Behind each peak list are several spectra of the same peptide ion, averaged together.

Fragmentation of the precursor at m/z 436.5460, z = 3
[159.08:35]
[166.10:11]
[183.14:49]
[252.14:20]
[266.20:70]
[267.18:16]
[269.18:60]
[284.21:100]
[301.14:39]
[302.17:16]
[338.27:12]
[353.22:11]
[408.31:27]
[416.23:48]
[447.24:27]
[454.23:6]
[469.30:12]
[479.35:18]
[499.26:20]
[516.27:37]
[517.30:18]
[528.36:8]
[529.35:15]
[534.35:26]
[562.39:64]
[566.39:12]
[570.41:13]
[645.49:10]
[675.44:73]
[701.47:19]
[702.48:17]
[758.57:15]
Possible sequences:
* C(cam)SAQSVLFMHK	firm
PTMs: carbamidomethylation on C1
Molecular formula: C56H90N16O16S2
Calculated mass: 1306.6162 Da
Order taken from the database: C1-Q4, F8-M9, H10-K11
What each peak is: 266.20 [y2-H2O], 284.21 [y2], 301.14 [b3-H2O], 338.27 [y5++], 447.24 [b4], 516.27 [b5-H2O], 534.35 [b5], 562.39 [y4], 675.44 [y5]

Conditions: Species of origin: Zea mays. Fragmentation technique: HCD. The fragment scans are low resolution (about ±0.5 m/z).